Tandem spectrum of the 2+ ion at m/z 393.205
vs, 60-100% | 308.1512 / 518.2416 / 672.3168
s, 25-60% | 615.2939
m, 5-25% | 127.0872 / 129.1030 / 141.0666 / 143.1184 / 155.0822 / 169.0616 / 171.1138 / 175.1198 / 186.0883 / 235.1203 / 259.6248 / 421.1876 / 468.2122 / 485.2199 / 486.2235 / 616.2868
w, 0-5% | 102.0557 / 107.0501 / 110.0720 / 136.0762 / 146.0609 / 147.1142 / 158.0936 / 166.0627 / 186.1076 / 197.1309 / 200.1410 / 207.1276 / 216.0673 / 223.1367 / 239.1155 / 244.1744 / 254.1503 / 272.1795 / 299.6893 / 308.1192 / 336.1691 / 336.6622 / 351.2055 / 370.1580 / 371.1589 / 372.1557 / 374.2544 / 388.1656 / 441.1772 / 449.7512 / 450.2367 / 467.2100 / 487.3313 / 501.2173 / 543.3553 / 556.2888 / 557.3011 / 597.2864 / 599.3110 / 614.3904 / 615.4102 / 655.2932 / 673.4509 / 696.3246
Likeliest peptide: IGPPMDR
Confidence: firm
Modifications: none | Theoretical neutral mass: 784.3902 Da | Explained intensity: 65% | Cleavages seen: 5 of 6 | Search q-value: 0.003 | Observed mass: 784.395 Da
Assigned peaks:
| m/z | ion |
|---|---|
| 518.24 | y4 |
| 308.15 | y5++ |
| 672.32 | y6 |
| 615.29 | y5 |
| 175.12 | y1 |
| 171.11 | b2 |
| 259.62 | y4++ |
| 143.12 | a2 |
| 127.09 | int GP-CO |
| 155.08 | int GP |
| 421.19 | y3 |
| 655.29 | y6-NH3 |
| 501.22 | y4-NH3 |
| 158.09 | y1-NH3 |
| 597.29 | y5-H2O |
| 336.66 | y6++ |

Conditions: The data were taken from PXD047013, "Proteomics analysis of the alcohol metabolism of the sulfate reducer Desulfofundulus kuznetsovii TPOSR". The biological material was derived from Desulfofundulus sp. TPOSR. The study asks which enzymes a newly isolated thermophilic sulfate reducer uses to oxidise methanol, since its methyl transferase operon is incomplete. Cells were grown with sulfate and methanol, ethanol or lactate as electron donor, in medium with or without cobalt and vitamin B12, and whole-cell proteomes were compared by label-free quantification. Conditions of this sample: strain: TPOSR (DSM 110707); genome: GCF_011393055.1; material: cells; time: mid-exponential phase. The digest was prepared with trypsin. Spectra were acquired by HCD fragmentation; the instrument was Orbitrap Exploris 480.